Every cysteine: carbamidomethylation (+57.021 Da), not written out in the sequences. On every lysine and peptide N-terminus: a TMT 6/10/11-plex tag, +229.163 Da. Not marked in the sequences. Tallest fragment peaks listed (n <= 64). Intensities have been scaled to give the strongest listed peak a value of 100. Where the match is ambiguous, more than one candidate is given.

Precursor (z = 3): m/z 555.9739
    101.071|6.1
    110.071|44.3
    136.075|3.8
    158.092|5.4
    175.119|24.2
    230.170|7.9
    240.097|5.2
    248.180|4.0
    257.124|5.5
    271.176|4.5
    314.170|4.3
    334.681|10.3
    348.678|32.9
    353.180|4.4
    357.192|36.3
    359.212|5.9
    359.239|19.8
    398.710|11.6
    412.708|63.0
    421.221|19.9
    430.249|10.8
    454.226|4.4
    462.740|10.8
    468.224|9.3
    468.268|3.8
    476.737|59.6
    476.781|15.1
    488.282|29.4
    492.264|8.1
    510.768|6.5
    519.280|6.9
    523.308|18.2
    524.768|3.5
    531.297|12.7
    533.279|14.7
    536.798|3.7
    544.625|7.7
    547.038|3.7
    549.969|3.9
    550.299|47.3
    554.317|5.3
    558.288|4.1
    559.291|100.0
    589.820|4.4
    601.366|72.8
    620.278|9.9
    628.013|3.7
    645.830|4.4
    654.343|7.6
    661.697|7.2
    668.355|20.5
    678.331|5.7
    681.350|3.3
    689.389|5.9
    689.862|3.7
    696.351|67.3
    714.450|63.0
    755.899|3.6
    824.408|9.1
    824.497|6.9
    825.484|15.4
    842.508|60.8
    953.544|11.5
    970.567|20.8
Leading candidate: EAEHQQILEALR
Reliability: 0.99
PTMs: only the fixed ones
Molecular formula: C69[13C]4H121N20[15N]O23
Calculated monoisotopic mass: 1664.9049 Da
Matched intensity: 81%
From protein: Uncharacterized protein (CTHT_0043130, G0SAQ6)
Residues: 737-748
Order taken from the database: none
Fragment assignments:
ion	m/z
b3	559.29
y5	601.37
b4	696.35
b5 2+	412.71
y6	714.45
y7	842.51
b6 2+	476.74
parent-NH3 3+	550.30
imm(H)	110.07
b4 2+	348.68
y4	488.28
y1	175.12
y8	970.57
a4	668.36
y3	359.24
y7-NH3	825.48
y8-H2O 2+	476.78
b7 2+	533.28
a3	531.30
y8-NH3	953.54
b2	430.25
b6-NH3 2+	468.22
b5	824.41
tag ion	230.17
b9 2+	654.34
y7-H2O	824.50
imm(Q)	101.07
b1	359.21
QQ internal	257.12
y1-NH3	158.09
y9 2+	554.32
y2-NH3	271.18
b9-NH3 2+	645.83
b8 2+	589.82
LEA internal	314.17
parent-H2O 3+	549.97
b10 2+	689.86
b7-NH3 2+	524.77
b10-NH3 2+	681.35

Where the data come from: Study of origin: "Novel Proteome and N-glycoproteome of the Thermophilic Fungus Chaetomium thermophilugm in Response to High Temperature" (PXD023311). This one is from Thermochaetoides thermophila. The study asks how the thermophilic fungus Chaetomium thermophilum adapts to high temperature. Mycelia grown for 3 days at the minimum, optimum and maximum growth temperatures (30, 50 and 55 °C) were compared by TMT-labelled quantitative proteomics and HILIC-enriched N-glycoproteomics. The sample: strain: CGMCC 3.17990; material: mycelium; medium: CCM medium; time: 3 days growth; temperature: 30, 50 and 55 °C mixed in one TMT set; fraction: 10. Protease for the digest: trypsin. The instrument in this experiment was Q Exactive Plus; ions were fragmented by HCD.